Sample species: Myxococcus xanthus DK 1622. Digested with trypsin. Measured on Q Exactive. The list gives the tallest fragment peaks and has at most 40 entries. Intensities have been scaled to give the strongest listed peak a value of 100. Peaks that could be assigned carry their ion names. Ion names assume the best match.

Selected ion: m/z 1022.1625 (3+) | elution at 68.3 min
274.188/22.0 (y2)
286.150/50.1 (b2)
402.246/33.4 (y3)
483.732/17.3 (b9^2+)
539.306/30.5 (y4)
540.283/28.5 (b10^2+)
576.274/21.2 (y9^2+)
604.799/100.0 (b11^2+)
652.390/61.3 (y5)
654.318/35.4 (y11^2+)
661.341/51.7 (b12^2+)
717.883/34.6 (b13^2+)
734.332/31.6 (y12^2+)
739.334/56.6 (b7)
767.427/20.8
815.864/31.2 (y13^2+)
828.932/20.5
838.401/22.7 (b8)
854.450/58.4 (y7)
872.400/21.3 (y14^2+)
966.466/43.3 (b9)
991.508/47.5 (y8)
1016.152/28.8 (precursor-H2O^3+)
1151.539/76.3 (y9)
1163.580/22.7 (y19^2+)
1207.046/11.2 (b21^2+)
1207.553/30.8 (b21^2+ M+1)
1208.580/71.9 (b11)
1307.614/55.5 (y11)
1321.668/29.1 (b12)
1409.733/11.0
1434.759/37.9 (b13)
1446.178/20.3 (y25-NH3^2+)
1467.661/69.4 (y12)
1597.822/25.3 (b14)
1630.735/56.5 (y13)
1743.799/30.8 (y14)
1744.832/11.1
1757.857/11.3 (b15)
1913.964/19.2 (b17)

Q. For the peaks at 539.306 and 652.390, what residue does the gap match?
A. A difference of 113.084 is observed; it matches leucine or isoleucine (L/I), residue mass 113.084.

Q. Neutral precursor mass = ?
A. 3063.466 Da; that is (m/z − 1.00728) times 3.

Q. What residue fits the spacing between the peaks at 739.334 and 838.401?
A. The step is 99.067; valine (V) has residue mass 99.068 and matches it.

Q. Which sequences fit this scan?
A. REPGPSDVQIEILYC[Carbamidomethyl]GVC[Carbamidomethyl]HSDLHQVR, 0.99